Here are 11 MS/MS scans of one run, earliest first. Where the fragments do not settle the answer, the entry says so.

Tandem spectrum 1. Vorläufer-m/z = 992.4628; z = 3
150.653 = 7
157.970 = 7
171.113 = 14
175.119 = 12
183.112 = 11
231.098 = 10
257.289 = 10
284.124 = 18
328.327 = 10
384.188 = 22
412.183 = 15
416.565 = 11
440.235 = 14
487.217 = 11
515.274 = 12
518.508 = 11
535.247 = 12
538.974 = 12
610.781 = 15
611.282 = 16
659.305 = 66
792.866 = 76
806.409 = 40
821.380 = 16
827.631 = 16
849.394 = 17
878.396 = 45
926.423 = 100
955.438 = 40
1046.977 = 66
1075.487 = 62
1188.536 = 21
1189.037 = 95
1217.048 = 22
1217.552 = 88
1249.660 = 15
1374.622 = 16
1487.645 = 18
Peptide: GLSGDLGPEGPSGPP[Oxidation]GPP[Oxidation]GPP[Oxidation]GSGGGQSHQHR
Est. probability: 35%
Not ruled out: anything else [65%]
Precursor neutral mass: 2974.367 Da
Annotation: 171.113 (b2), 175.119 (y1), 284.124 (GPE internal), 412.183 (b5-H2O), 440.235 (y3), 535.247 (PP[Oxidation]GPP[Oxidation]G internal), 610.781 (y12^2), 611.282 (y12^2 M+1), 659.305 (y13^2), 792.866 (y16^2), 821.380 (y17^2), 849.394 (y7), 926.423 (y19^2), 1046.977 (y22^2), 1075.487 (y23^2), 1188.536 (y25^2), 1217.048 (y26^2), 1374.622 (y14)

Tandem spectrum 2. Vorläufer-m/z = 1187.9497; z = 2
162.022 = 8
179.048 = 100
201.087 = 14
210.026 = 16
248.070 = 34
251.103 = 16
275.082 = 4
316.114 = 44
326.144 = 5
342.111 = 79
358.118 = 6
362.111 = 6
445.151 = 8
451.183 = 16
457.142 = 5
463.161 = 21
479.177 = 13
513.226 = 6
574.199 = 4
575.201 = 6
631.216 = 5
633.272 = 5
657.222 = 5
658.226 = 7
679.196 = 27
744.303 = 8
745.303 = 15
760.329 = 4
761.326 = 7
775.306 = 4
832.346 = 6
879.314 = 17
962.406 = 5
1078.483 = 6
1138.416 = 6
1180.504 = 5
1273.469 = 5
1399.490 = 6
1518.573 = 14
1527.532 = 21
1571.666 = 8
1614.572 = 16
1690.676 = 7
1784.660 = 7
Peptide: SC[Carbamidomethyl]NTQGLSGATC[Carbamidomethyl]SGDTVAEDYC[Carbamidomethyl] and a sodium ion in place of a proton (+21.982 Da), position not fixed by the fragments
Est. probability: 90%
Species: Salmo salar | Precursor neutral mass: 2373.885 Da
Annotation: 179.048 (y1), 248.070 (b2), 275.082 (C[Carbamidomethyl]N internal), 342.111 (y2), 362.111 (b3), 445.151 (b4-H2O), 457.142 (y3), 463.161 (b4), 574.199 (b5-NH3), 631.216 (b6-NH3), 679.196 (y5), 744.303 (b7-NH3), 761.326 (b7), 879.314 (y7), 1138.416 (y10), 1399.490 (y12), 1527.532 (y14), 1614.572 (y15), 1784.660 (y17)

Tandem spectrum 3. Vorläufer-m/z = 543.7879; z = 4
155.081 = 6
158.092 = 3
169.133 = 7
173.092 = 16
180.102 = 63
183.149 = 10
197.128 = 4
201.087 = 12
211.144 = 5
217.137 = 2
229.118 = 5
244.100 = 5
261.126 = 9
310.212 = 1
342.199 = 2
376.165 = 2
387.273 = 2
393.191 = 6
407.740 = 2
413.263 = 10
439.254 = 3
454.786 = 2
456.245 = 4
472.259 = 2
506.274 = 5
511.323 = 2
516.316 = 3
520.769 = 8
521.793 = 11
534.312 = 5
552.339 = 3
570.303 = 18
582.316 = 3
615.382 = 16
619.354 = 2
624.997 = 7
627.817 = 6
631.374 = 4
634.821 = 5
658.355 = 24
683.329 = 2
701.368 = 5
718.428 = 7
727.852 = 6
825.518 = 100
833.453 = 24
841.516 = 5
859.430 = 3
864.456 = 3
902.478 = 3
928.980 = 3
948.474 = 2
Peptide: AEVELC[Carbamidomethyl]RPLRN[Deamidated]DVLISMR
Est. probability: 80%
Not ruled out: AEVELC[Carbamidomethyl]RPLR[Deamidated]NDVLISMR [10%]; anything else [10%]
The fragments leave the site open.
Precursor neutral mass: 2171.122 Da
Annotation, assuming the first: 158.092 (y1-NH3), 173.092 (a2), 201.087 (b2), 376.165 (y3-NH3), 393.191 (y3), 506.274 (y4), 619.354 (y5), 624.997 (y15^3), 718.428 (y6), 727.852 (b12^2), 833.453 (y7), 948.474 (y8)

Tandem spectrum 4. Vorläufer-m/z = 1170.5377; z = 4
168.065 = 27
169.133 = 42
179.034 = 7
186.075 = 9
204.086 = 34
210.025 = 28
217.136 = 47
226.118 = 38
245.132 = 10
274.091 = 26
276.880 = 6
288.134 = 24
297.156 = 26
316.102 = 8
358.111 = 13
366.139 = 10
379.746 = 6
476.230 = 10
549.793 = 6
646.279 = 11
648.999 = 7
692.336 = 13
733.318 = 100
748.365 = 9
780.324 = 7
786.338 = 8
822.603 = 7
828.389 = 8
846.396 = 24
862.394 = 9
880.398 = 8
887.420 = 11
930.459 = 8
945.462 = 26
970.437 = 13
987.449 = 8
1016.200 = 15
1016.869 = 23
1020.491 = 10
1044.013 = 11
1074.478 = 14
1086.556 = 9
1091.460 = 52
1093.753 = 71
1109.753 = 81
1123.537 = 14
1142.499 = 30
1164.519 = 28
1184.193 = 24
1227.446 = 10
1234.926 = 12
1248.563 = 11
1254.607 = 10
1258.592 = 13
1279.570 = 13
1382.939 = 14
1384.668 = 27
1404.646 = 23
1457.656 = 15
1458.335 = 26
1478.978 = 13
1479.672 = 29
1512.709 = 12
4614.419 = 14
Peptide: IMPQASFDQLHM[Oxidation]VSETVHDVLHAC[Carbamidomethyl]C[Carbamidomethyl]KDEPGHFVLPC[Carbamidomethyl]AEEK as its M+1 isotope
Est. probability: 45%
Not ruled out: anything else [55%]
Precursor neutral mass: 4678.122 Da (M+1 peak)
Annotation: 217.136 (a2), 245.132 (b2), 297.156 (PQA internal), 476.230 (y4), 646.279 (PQASFD internal), 692.336 (y12^2), 733.318 (y6), 828.389 (y7-H2O), 846.396 (y7), 945.462 (y8), 1142.499 (y19^2), 1248.563 (y21^2), 1512.709 (y13)

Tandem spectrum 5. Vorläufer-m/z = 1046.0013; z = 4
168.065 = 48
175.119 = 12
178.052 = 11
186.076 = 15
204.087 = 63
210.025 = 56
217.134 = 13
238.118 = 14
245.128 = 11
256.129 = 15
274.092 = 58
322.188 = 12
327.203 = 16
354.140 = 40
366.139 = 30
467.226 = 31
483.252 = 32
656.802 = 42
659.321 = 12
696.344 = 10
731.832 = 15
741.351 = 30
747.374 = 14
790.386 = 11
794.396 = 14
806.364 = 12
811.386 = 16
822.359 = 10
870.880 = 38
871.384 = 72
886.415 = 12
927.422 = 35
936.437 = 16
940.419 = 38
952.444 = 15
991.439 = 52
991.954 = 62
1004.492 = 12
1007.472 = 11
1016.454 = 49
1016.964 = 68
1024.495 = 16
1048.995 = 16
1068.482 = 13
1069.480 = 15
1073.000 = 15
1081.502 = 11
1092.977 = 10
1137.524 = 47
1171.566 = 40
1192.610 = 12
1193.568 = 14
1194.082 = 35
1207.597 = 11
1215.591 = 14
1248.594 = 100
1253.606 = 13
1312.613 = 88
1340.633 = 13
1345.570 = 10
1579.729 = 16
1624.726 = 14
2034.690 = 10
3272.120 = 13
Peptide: YKPPPNEAFTDSSHTVMEIQLPTGVQPFQEDLNM[Oxidation]FR as its M+1 isotope
Est. probability: 80%
Not ruled out: YKPPPNEAFTDSSHTVMEIQ[Deamidated]LPTGVQPFQEDLNM[Oxidation]FR [5%]
The 1 Da shift has two readings: isotope or deamidation.
Species: Salmo salar | Precursor neutral mass: 4179.976 Da (M+1 peak)
Annotation, assuming the first: 175.119 (y1), 238.118 (PTG-H2O internal), 256.129 (PTG internal), 322.188 (y2), 483.252 (PTGVQ internal), 656.802 (y10^2), 696.344 (y5), 747.374 (y6-CH4SO), 811.386 (y6), 886.415 (b16^2), 940.419 (y7), 1007.472 (b18-H2O^2), 1016.454 (b18^2), 1016.964 (b18^2 M+1), 1068.482 (y8), 1069.480 (y8 M+1), 1073.000 (b19^2), 1193.568 (b21^2), 1248.594 (y10-CH4SO), 1312.613 (y10), 1579.729 (y13-NH3)

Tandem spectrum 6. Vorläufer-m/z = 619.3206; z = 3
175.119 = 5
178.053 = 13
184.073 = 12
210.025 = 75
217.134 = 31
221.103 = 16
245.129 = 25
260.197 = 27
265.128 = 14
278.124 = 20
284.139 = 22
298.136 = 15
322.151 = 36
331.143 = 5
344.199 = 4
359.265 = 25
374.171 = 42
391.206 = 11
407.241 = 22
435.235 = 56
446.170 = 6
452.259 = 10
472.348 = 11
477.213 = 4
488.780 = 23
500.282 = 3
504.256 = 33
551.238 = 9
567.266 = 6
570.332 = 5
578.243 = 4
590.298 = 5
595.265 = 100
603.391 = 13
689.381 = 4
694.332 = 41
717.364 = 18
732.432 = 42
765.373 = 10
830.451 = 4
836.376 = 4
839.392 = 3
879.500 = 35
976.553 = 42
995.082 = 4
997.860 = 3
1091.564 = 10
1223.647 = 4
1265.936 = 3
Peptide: [Delta:H(2)C(2)]-THGIC[Carbamidomethyl]VADPFEMIVLK
Est. probability: 90%
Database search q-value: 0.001 | Precursor neutral mass: 1854.940 Da | Stretches of unproven order: T1-H2, L15-K16
Annotation: 217.134 (PF-CO internal), 245.129 (PF internal), 260.197 (y2), 265.128 (b2), 298.136 (b5^2), 322.151 (b3), 331.143 (GIC[Carbamidomethyl] internal), 344.199 (MIV internal), 359.265 (y3), 374.171 (PFE internal), 407.241 (a4), 435.235 (b4), 446.170 (C[Carbamidomethyl]VAD internal), 472.348 (y4), 488.780 (y8^2), 595.265 (b5), 603.391 (y5), 694.332 (b6), 717.364 (PFEMIV internal), 732.432 (y6), 765.373 (b7), 879.500 (y7), 976.553 (y8)

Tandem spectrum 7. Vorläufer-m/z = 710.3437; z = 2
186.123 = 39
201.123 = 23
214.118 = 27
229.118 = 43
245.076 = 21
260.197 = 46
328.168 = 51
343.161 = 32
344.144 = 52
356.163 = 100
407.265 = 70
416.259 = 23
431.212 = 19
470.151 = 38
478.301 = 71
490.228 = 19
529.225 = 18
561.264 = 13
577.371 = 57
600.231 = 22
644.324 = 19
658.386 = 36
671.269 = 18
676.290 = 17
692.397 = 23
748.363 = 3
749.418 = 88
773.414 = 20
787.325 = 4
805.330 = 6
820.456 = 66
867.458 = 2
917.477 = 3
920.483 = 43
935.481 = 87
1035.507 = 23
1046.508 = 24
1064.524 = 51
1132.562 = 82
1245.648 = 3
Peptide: C[Pyro-carbamidomethyl]LVEDAGDVAFIK
Est. probability: 70%
Not ruled out: anything else [30%]
Precursor neutral mass: 1418.673 Da
Annotation: 201.123 (VE-CO internal), 229.118 (VE internal), 245.076 (ED internal), 260.197 (y2), 328.168 (a3), 343.161 (AGDV internal), 344.144 (VED internal), 356.163 (b3), 407.265 (y3), 478.301 (y4), 577.371 (y5), 600.231 (b5), 671.269 (b6), 692.397 (y6), 749.418 (y7), 820.456 (y8), 917.477 (y9-H2O), 935.481 (y9), 1046.508 (y10-H2O), 1064.524 (y10)

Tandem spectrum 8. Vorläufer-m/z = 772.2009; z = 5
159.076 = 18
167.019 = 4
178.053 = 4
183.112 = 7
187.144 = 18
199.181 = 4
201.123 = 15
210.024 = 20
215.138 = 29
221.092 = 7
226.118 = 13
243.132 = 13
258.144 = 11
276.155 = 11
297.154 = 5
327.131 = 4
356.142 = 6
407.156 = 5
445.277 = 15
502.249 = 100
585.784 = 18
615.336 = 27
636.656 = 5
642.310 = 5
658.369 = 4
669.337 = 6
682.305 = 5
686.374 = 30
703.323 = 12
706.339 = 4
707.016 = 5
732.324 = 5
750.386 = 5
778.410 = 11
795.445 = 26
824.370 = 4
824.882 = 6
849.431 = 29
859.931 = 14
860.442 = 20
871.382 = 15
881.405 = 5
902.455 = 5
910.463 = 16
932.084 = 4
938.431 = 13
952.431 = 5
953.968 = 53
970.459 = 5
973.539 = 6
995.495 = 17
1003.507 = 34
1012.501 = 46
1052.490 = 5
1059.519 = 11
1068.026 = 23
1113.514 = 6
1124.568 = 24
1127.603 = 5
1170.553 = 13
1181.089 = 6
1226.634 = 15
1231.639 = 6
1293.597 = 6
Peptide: GEYGVTNVGKQFLTLLEVSTYNERVFDHNVANLK as its M+2 isotope
Est. probability: 80%
Not ruled out: GEYGVTN[Deamidated]VGKQFLTLLEVSTYNERVFDHNVANLK as its M+1 isotope [5%]; anything else [15%]
The 1 Da shift has two readings: isotope or deamidation.
Species: Salmo salar | Precursor neutral mass: 3855.968 Da (M+2 peak)
Annotation, assuming the first: 159.076 (a2), 258.144 (GVT internal), 407.156 (b4), 445.277 (y4), 669.337 (y17^3), 778.410 (y13^2), 795.445 (y7), 859.931 (y14^2), 910.463 (y8), 953.968 (y16^2), 1003.507 (y17^2), 1059.519 (y18-NH3^2), 1068.026 (y18^2), 1124.568 (y19^2), 1231.639 (y21^2)

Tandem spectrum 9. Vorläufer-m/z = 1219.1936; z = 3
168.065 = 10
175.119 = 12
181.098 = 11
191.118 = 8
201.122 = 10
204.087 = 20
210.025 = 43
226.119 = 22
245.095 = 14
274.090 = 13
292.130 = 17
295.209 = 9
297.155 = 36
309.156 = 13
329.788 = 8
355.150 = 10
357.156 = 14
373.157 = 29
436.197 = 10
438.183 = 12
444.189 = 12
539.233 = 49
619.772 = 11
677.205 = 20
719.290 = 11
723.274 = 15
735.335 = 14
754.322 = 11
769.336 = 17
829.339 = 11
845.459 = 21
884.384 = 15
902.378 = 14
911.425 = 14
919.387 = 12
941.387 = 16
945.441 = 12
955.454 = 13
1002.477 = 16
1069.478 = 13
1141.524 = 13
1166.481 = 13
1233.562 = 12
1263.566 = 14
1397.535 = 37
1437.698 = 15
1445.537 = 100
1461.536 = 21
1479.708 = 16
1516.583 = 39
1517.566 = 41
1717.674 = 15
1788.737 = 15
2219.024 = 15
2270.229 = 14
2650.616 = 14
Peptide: M[Oxidation]PQASFQ[Deamidated]EMGGMVDKIVATVAPC[Carbamidomethyl]C[Carbamidomethyl]SGDMVTC[Carbamidomethyl]MK as its M+2 isotope
Est. probability: 60%
Not ruled out: M[Oxidation]PQASFQEMGGMVDKIVATVAPC[Carbamidomethyl]C[Carbamidomethyl]SGDMVTC[Carbamidomethyl]MK as its M+3 isotope [25%]; anything else [15%]
The 1 Da shift has two readings: isotope or deamidation.
Species: Salmo salar | Precursor neutral mass: 3654.559 Da (M+2 peak)
Annotation, assuming the first: 181.098 (b2-CH4SO), 245.095 (b2), 297.155 (PQA internal), 309.156 (b3-CH4SO), 355.150 (b3-H2O), 373.157 (b3), 438.183 (y3), 444.189 (b4), 539.233 (y4), 677.205 (PC[Carbamidomethyl]C[Carbamidomethyl]SGD internal), 723.274 (y12^2), 769.336 (y6), 884.384 (y7), 941.387 (y8), 1233.562 (b23^2), 1445.537 (y12), 1516.583 (y13)

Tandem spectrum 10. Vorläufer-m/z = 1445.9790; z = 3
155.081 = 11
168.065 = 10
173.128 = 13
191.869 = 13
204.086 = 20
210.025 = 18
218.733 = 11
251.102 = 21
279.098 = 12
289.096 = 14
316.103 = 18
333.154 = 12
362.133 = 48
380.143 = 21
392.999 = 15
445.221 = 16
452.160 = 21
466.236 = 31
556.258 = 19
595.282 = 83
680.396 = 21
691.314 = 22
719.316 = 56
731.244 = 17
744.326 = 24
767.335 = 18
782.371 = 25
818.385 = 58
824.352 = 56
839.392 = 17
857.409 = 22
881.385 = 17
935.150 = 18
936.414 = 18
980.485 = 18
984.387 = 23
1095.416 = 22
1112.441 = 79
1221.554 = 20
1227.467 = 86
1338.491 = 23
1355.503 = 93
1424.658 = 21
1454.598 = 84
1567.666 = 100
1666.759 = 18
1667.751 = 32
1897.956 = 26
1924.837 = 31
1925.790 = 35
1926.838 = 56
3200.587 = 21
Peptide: TVGEGHYITFDGFQYSFPGLC[Carbamidomethyl]QYVLVQDQC[Carbamidomethyl]GGDEGSFR as its M+2 isotope
Est. probability: 80%
Not ruled out: anything else [20%]
Precursor neutral mass: 4334.915 Da (M+2 peak)
Annotation: 155.081 (PG internal), 173.128 (a2), 251.102 (YS internal), 289.096 (C[Carbamidomethyl]Q internal), 333.154 (GFQ internal), 452.160 (C[Carbamidomethyl]QY internal), 466.236 (y4), 556.258 (PGLC[Carbamidomethyl]Q internal), 595.282 (y5), 719.316 (PGLC[Carbamidomethyl]QY internal), 744.326 (b7), 767.335 (y7), 824.352 (y8), 839.392 (b8-H2O), 857.409 (b8), 984.387 (y9), 1095.416 (y10-NH3), 1112.441 (y10), 1227.467 (y11), 1338.491 (y12-NH3), 1355.503 (y12), 1424.658 (b13), 1454.598 (y13), 1567.666 (y14), 1666.759 (y15), 1667.751 (y15 M+1)

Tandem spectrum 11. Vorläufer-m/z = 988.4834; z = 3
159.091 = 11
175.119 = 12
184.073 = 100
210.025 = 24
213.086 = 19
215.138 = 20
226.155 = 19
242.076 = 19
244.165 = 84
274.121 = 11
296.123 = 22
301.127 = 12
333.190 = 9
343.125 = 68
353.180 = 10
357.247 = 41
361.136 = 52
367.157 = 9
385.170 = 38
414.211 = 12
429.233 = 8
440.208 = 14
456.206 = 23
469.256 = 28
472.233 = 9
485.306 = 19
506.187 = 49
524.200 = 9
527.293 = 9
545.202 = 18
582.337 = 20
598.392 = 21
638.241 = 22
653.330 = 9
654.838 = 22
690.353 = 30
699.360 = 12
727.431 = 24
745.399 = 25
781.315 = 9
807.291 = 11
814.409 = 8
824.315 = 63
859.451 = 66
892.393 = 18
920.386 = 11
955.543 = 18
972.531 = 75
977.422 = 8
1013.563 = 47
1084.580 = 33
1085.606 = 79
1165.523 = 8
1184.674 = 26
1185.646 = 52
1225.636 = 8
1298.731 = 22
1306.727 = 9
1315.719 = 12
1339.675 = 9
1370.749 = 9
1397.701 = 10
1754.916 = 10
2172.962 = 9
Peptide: [Carbamyl]-TDTYNWLLC[Carbamidomethyl]PTGEALTEEVELQLPK
Est. probability: 90%
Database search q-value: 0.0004 | Precursor neutral mass: 2962.428 Da | Stretches of unproven order: T1-T3, L7-A14, E18-V19, P24-K25
Annotation: 159.091 (Imm-W), 226.155 (y2-H2O), 242.076 (b2-H2O), 244.165 (y2), 343.125 (b3-H2O), 357.247 (y3), 361.136 (b3), 385.170 (PTGE internal), 414.211 (NWL internal), 456.206 (PTGEA internal), 485.306 (y4), 506.187 (b4-H2O), 524.200 (b4), 527.293 (NWLL internal), 598.392 (y5), 638.241 (b5), 727.431 (y6), 807.291 (b6-NH3), 824.315 (b6), 920.386 (b7-NH3), 955.543 (y8), 1084.580 (y9), 1185.646 (y10), 1298.731 (y11)

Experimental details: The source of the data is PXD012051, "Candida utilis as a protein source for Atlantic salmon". Organism: Salmo salar. Experimental condition: material: blood plasma. enzyme=trypsin. The instrument used was Q Exactive.